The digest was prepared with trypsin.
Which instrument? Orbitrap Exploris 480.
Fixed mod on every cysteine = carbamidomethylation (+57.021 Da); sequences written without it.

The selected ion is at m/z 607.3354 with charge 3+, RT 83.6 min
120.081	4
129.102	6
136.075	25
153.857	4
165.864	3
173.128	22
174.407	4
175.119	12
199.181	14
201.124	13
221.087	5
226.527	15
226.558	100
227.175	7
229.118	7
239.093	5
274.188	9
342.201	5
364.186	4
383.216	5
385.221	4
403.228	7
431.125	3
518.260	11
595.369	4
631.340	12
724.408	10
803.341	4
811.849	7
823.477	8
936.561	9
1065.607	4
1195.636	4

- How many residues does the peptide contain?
  It contains 16 residues.

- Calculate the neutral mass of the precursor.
  It comes to 1818.984 Da, via (m/z − 1.00728) × 3.

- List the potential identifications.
  LLDLGNEELVELVHAR, very strong

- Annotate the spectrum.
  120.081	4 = none
129.102	6 = none
136.075	25 = none
153.857	4 = none
165.864	3 = none
173.128	22 = none
174.407	4 = none
175.119	12 = y1
199.181	14 = a2
201.124	13 = none
221.087	5 = none
226.527	15 = none
226.558	100 = none
227.175	7 = b2
229.118	7 = none
239.093	5 = none
274.188	9 = none
342.201	5 = b3
364.186	4 = none
383.216	5 = y3
385.221	4 = none
403.228	7 = none
431.125	3 = none
518.260	11 = none
595.369	4 = y5
631.340	12 = none
724.408	10 = y6
803.341	4 = none
811.849	7 = none
823.477	8 = y7
936.561	9 = y8
1065.607	4 = y9
1195.636	4 = none